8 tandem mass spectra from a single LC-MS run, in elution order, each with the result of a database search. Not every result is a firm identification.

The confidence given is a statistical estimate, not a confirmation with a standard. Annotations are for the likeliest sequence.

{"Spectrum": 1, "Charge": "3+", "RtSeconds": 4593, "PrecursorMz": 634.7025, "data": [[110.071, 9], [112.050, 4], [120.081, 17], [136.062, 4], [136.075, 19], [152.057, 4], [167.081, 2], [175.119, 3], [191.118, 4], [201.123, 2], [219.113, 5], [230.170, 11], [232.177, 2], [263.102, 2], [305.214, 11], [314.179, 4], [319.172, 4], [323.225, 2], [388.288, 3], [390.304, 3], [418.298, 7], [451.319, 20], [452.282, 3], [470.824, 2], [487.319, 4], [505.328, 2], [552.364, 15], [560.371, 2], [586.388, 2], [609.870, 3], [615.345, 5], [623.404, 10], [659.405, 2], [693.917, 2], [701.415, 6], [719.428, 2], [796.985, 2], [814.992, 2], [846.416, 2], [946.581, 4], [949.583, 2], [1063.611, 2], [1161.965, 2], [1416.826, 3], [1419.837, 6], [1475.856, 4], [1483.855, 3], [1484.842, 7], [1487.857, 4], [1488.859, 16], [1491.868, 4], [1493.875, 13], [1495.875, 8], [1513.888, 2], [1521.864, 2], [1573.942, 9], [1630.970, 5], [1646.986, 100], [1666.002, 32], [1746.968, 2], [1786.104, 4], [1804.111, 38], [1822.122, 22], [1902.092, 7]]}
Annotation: 451.319 = y1, 470.824 = y3^2+, 609.870 = y5^2+, 659.405 = y6^2+, 418.298 = b1, 693.917 = y7-H3PO4^2+, 487.319 = b2-H3PO4, 586.388 = b3-H3PO4, 701.415 = b4-H3PO4, 390.304 = a1, 1902.092 = parent, 136.075 = imm Y, 305.214 = tag ion
First choice: [+304.2071]-LS[+79.9663]VDYGK[+304.2071]K[+304.2071], almost certain
Molecular formula: C65[13C]21H144N13[15N]6O25P | Mass error: +0.6 ppm | Backbone bonds with an ion: 5 of 7

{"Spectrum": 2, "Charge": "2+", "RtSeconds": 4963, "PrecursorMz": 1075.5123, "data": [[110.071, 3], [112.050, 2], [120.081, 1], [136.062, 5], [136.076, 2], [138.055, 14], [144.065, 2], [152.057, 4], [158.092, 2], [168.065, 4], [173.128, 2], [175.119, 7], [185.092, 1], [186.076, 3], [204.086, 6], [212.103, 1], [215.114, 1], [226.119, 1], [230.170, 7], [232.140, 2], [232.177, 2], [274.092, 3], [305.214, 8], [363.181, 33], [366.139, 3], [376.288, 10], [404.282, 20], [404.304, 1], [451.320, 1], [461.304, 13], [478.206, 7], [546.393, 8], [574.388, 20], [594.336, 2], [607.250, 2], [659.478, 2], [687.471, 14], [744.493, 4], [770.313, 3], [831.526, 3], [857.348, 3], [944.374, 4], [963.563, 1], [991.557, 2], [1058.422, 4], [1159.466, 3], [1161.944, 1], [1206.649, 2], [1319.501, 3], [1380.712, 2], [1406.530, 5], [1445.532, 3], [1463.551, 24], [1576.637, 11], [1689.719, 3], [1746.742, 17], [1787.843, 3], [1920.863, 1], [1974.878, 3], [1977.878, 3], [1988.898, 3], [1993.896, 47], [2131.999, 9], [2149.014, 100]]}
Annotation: 175.119 = y1, 232.140 = y2, 363.181 = y3, 478.206 = y4, 607.250 = y5, 770.313 = y6, 857.348 = y7, 944.374 = y8, 1058.422 = y9, 1159.466 = y10, 1319.501 = y11, 1406.530 = y12, 1463.551 = y13, 1576.637 = y14, 1689.719 = y15, 1746.742 = y16, 404.282 = b1, 461.304 = b2, 574.388 = b3, 687.471 = b4, 744.493 = b5, 831.526 = b6, 991.557 = b7, 1206.649 = b9, 1380.712 = b11, 1787.843 = b14, 158.092 = y1-NH3, 215.114 = y2-NH3, 1445.532 = y13-H2O, 376.288 = a1, 546.393 = a3, 659.478 = a4, 963.563 = a7, 136.076 = imm Y, 305.214 = tag ion
First choice: [+304.2071]-VGLIGSC[+57.0215]TNSSYEDMGR, almost certain
Molecular formula: C82[13C]7H145N23[15N]2O32S2 | Mass error: -0.2 ppm | Backbone bonds with an ion: 16 of 16 | From protein: Aconitate hydratase, mitochondrial (Aco2, Q9ER34)

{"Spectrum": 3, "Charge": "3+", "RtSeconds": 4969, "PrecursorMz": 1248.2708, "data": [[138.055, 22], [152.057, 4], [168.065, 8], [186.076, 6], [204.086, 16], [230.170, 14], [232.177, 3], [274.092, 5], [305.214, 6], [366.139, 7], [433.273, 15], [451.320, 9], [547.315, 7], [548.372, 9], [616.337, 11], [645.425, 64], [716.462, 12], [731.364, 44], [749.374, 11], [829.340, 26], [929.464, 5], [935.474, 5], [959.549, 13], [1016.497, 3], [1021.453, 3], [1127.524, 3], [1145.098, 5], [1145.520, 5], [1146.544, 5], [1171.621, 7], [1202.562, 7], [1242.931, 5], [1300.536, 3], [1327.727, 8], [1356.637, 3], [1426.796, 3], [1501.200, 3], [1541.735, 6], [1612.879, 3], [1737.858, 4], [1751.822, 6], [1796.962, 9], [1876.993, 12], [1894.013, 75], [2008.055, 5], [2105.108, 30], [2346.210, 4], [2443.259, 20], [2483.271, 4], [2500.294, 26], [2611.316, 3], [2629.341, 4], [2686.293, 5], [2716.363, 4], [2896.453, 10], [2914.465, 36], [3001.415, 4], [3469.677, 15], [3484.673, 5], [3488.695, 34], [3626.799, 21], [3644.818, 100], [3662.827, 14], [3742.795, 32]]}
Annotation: 451.320 = y1, 548.372 = y2, 645.425 = y3, 716.462 = y4, 959.549 = y6, 1171.621 = y8, 1327.727 = y9, 1426.796 = y10, 1612.879 = y11, 1796.962 = y13, 1894.013 = y14, 2008.055 = y15, 2105.108 = y16, 1145.098 = y18^2+, 2346.210 = y19, 2443.259 = y20, 2500.294 = y21, 2629.341 = y22, 2716.363 = y23, 2914.465 = y25, 433.273 = b1, 547.315 = b2, 829.340 = b4, 1300.536 = b9, 1876.993 = y14-NH3, 2483.271 = y21-NH3, 2611.316 = y22-H2O, 2896.453 = y25-H2O, 616.337 = b3-H3PO4, 731.364 = b4-H3PO4, 929.464 = b6-H3PO4, 1016.497 = b7-H3PO4, 1202.562 = b9-H3PO4, 1356.637 = b11-H3PO4, 1751.822 = b15-H3PO4, 2686.293 = b23-H3PO4, 3742.795 = parent, 305.214 = tag ion
First choice: [+304.2071]-QNS[+79.9663]DPTSEGPGPSPNPPSWVRPDNEAPPK[+304.2071], highly likely
Molecular formula: C147[13C]14H247N40[15N]4O56P | Mass error: -0.4 ppm | Backbone bonds with an ion: 22 of 28 | From protein: Misshapen-like kinase 1 (Mink1, F1LP90)

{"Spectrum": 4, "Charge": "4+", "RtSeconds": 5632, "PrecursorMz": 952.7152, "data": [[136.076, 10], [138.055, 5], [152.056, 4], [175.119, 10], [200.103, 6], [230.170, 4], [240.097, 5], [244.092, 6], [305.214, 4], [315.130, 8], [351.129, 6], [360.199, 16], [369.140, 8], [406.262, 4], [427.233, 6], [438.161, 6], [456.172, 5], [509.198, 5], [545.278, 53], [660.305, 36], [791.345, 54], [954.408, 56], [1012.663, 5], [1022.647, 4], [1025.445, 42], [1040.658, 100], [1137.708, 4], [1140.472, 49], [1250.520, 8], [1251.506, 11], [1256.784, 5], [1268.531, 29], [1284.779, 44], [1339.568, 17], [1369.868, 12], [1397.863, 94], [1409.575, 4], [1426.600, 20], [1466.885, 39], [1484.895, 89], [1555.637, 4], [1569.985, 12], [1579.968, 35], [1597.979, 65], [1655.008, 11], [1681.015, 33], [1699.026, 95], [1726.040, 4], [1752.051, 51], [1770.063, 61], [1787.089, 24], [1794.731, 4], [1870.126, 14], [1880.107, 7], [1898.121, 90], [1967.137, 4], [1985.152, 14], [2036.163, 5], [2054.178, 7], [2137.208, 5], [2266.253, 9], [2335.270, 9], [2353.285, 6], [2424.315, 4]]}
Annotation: 175.119 = y1, 360.199 = y3, 545.278 = y5, 660.305 = y6, 791.345 = y7, 954.408 = y8, 1025.445 = y9, 1140.472 = y10, 1268.531 = y11, 1339.568 = y12, 1426.600 = y13, 1555.637 = y14, 406.262 = b1, 1040.658 = b4, 1137.708 = b5, 1284.779 = b6, 1397.863 = b7, 1484.895 = b8, 1597.979 = b9, 1699.026 = b10, 1770.063 = b11, 1898.121 = b12, 1985.152 = b13, 1250.520 = y11-H2O, 1251.506 = y11-NH3, 1409.575 = y13-NH3, 1022.647 = b4-H2O, 1466.885 = b8-H2O, 1579.968 = b9-H2O, 1681.015 = b10-H2O, 1752.051 = b11-H2O, 1880.107 = b12-H2O, 1967.137 = b13-H2O, 2054.178 = b14-H3PO4, 1012.663 = a4, 1256.784 = a6, 1369.868 = a7, 1569.985 = a9, 1870.126 = a12, 200.103 = AQ internal, 244.092 = QD internal, 315.130 = AQD internal, 136.076 = imm Y, 305.214 = tag ion
First choice: [+304.2071]-TTTK[+304.2071]PFISITAQSS[+79.9663]TESAQDAYMDGQGQR, more likely than not; else [+304.2071]-TTTK[+304.2071]PFISITAQSST[+79.9663]ESAQDAYMDGQGQR, less likely; else [+304.2071]-TTTK[+304.2071]PFISITAQS[+79.9663]STESAQDAYMDGQGQR, less likely
From protein: Disks large-associated protein 1 (Dlgap1, P97836)

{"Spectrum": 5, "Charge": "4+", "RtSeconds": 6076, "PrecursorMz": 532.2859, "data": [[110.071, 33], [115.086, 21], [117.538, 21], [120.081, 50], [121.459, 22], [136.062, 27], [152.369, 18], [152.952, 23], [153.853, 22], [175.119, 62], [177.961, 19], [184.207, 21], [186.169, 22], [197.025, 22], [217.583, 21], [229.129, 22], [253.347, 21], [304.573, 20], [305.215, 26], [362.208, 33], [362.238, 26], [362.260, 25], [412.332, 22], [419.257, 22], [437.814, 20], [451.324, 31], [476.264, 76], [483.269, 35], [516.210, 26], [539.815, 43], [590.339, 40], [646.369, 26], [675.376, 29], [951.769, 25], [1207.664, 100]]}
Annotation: 175.119 = y1, 476.264 = y4, 646.369 = y6, 362.208 = b3^2+, 483.269 = b5^2+, 539.815 = b6^2+, 1207.664 = b7, 229.129 = y2-NH3, 120.081 = imm F, 305.215 = tag ion
First choice: [+304.2071]-RFDEILEASDGIMVAR, highly likely
Molecular formula: C86[13C]7H153N23[15N]2O29S | Mass error: -0.8 ppm | Backbone bonds with an ion: 7 of 15

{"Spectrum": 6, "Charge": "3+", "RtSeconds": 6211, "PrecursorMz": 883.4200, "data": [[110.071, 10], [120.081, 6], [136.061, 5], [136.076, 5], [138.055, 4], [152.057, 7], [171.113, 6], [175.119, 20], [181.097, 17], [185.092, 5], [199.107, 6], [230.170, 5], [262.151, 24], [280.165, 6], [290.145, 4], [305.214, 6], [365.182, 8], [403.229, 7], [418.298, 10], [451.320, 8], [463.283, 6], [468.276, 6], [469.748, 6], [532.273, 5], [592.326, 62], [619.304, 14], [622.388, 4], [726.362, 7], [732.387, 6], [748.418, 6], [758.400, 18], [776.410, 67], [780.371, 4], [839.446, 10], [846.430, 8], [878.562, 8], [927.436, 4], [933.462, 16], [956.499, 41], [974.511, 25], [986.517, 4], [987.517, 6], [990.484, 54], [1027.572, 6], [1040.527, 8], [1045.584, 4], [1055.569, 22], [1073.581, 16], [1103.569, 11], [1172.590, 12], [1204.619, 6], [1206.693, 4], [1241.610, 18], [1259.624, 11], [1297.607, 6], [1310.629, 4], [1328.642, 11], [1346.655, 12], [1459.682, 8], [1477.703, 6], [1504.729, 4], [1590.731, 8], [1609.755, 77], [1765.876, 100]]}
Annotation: 175.119 = y1, 290.145 = y2, 403.229 = y3, 532.273 = y4, 619.304 = y5, 732.387 = y6, 846.430 = y7, 933.462 = y8, 990.484 = y9, 1103.569 = y10, 463.283 = b2, 592.326 = b3, 776.410 = b5, 974.511 = b7, 1073.581 = b8, 1204.619 = b9, 1172.590 = y11-H3PO4, 1259.624 = y12-H3PO4, 1346.655 = y13-H3PO4, 1477.703 = y14-H3PO4, 758.400 = b5-H2O, 956.499 = b7-H2O, 1055.569 = b8-H2O, 748.418 = a5, 1045.584 = a8, 171.113 = LG internal, 181.097 = PT-H2O internal, 185.092 = PS internal, 199.107 = PT internal, 305.214 = tag ion
First choice: [+304.2071]-SAEPSPTVMSSS[+79.9663]LGSNLSELDR, more likely than not; else [+304.2071]-SAEPSPTVMSS[+79.9663]SLGSNLSELDR, less likely
From protein: Paxillin (Pxn, Q66H76)

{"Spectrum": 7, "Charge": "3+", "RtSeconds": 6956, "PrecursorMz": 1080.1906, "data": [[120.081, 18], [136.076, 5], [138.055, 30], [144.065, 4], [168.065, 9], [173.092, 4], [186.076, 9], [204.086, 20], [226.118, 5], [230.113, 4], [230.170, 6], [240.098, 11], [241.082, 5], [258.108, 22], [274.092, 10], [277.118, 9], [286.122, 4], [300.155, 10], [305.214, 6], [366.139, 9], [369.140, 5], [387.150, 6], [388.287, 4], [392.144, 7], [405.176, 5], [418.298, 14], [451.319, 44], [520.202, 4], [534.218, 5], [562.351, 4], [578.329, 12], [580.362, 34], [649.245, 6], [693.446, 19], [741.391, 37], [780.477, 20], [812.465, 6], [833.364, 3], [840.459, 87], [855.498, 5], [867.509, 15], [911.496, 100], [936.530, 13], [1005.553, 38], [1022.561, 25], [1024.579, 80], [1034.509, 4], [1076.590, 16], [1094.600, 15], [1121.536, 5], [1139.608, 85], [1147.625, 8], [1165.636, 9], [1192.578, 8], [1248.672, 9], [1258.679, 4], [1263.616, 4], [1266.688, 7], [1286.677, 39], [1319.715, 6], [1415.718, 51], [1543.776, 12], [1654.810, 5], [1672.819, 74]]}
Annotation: 451.319 = y1, 580.362 = y2, 693.446 = y3, 780.477 = y4, 867.509 = y5, 1034.509 = y6, 1121.536 = y7, 1192.578 = y8, 1263.616 = y9, 418.298 = b1, 578.329 = b2, 741.391 = b3, 840.459 = b4, 911.496 = b5, 1024.579 = b6, 1139.608 = b7, 1286.677 = b8, 1415.718 = b9, 1543.776 = b10, 1672.819 = b11, 562.351 = y2-H2O, 936.530 = y6-H3PO4, 1094.600 = y8-H3PO4, 1165.636 = y9-H3PO4, 1266.688 = y10-H3PO4, 1654.810 = b11-H2O, 812.465 = a4, 1258.679 = a8, 173.092 = AT internal, 230.113 = AAS internal, 240.098 = EQ-H2O internal, 258.108 = EQ internal, 277.118 = FE internal, 300.155 = ALD internal, 369.140 = EQE-H2O internal, 387.150 = EQE internal, 392.144 = DFE internal, 405.176 = FEQ internal, 520.202 = DFEQ internal, 534.218 = FEQE internal, 120.081 = imm F, 136.076 = imm Y, 305.214 = tag ion
First choice: [+304.2071]-LC[+57.0215]YVALDFEQEMATAASS[+79.9663]SSLEK[+304.2071], highly likely
Molecular formula: C125[13C]14H223N28[15N]4O49PS2 | Mass error: +0.9 ppm | Backbone bonds with an ion: 20 of 22

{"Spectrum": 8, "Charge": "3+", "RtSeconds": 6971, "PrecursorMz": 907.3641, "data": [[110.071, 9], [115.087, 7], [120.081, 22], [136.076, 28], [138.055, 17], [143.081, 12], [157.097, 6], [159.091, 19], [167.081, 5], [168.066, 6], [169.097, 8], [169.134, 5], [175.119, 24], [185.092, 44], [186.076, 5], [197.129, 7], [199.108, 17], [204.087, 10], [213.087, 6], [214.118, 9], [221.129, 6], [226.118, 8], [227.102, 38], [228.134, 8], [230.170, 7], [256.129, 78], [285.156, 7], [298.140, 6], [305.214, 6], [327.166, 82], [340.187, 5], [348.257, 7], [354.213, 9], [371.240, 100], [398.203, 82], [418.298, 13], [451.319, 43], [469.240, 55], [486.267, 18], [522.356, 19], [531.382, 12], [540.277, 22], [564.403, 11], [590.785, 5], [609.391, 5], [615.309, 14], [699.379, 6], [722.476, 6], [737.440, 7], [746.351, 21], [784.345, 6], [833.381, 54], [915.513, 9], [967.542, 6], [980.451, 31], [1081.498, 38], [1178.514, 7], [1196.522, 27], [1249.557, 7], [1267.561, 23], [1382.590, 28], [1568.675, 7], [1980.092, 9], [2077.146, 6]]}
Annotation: 175.119 = y1, 371.240 = y3, 486.267 = y4, 615.309 = y5, 746.351 = y6, 833.381 = y7, 980.451 = y8, 1081.498 = y9, 1196.522 = y10, 1267.561 = y11, 1382.590 = y12, 1568.675 = y13, 185.092 = b2, 256.129 = b3, 327.166 = b4, 398.203 = b5, 469.240 = b6, 540.277 = b7, 354.213 = y3-NH3, 1178.514 = y10-H2O, 1249.557 = y11-H2O, 167.081 = b2-H2O, 157.097 = a2, 228.134 = a3, 115.087 = AA-CO internal, 143.081 = AA internal, 169.134 = PV-CO internal, 197.129 = PV internal, 213.087 = DP internal, 214.118 = AAA internal, 285.156 = AAAA internal, 120.081 = imm F, 159.091 = imm W
First choice: [+42.0106]-AAAAAAAAGDS[+79.9663]DSWDADTFSMEDPVR, about even; else [+42.0106]-AAAAAAAAGDSDS[+79.9663]WDADTFSMEDPVR, about even
From protein: Eukaryotic translation initiation factor 3 subunit J (Eif3j, A0JPM9)

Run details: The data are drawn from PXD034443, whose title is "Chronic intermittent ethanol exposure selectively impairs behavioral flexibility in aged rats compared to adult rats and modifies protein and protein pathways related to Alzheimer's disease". Material from Rattus norvegicus was analysed. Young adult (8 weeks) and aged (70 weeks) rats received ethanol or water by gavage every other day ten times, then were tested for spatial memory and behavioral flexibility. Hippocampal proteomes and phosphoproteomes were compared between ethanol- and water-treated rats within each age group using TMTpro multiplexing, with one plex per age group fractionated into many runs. Experimental condition: material: hippocampus; time: young adult (8 weeks old at start); extract: phosphopeptide enrichment; tmt mix: ethanol gavage and water gavage rats; fraction: 10. Digestion of the proteins employed trypsin. Recorded on Q Exactive HF.